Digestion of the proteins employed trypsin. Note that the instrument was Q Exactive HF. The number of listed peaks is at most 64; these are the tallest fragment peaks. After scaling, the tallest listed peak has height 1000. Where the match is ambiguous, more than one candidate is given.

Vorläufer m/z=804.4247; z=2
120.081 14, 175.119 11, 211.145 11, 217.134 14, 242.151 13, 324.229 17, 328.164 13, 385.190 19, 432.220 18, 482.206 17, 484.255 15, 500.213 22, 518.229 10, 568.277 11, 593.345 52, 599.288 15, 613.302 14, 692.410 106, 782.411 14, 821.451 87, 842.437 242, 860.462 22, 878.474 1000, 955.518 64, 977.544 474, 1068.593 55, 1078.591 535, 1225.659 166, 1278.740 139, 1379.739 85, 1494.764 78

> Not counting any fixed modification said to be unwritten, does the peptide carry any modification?
No, none to report.

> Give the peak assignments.
120.08 immonium F | 175.12 y1 | 593.35 y5 | 613.30 b6-H2O | 692.41 y6 | 821.45 y7 | 860.46 y8-H2O | 878.47 y8 | 977.54 y9 | 1078.59 y10 | 1225.66 y11 | 1379.74 y13 | 1494.76 y14

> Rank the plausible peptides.
#1 IDGPFTVGEVSAFLR (confidence 0.99)

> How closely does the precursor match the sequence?
The theoretical value, m/z 804.4250, yields a relative error of -0.4 ppm.